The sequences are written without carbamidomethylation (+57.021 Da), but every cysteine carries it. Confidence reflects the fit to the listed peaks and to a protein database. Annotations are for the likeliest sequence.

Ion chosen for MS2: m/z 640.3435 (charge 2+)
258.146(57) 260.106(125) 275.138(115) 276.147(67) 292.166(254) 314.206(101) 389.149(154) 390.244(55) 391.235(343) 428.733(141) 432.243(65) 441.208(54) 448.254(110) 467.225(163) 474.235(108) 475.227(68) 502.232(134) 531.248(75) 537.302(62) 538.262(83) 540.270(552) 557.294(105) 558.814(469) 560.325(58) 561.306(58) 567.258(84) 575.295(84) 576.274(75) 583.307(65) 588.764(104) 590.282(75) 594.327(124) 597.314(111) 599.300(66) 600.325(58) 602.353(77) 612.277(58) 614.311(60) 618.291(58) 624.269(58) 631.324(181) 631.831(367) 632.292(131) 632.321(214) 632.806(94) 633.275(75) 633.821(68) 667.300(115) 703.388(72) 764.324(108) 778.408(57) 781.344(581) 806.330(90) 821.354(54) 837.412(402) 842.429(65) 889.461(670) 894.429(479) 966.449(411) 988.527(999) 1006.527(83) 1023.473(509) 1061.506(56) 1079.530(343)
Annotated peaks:
602.353	y5
703.388	y6 +T
889.461	y8 +GE
988.527	y9 +V
558.814	y10^2+ +K
292.166	b2 +YK
391.235	b3 +V
448.254	b4 +G
258.146	y2-H2O
275.138	b2-NH3
631.831	precursor-NH3^2+
Candidate: YKVGETNVLEK
How sure: firm
Theoretical neutral mass: 1278.6820 Da | Explained intensity: 32% | Bond coverage: 6 of 10 | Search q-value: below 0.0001 | Measured neutral mass: 1278.672 Da
Further peaks fit a co-eluting peptide: SIIENEGFDKK, charge 2, m/z 640.33; its peaks: b3 314.206, y4 537.302, b5 557.294, y5 594.327, y7 837.412, y8 966.449, y9 1079.530

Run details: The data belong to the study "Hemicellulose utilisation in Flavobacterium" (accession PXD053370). In terms of species, the sample is from Flavobacterium sp. F52. The sample was digested using trypsin. Source instrument: Orbitrap Fusion.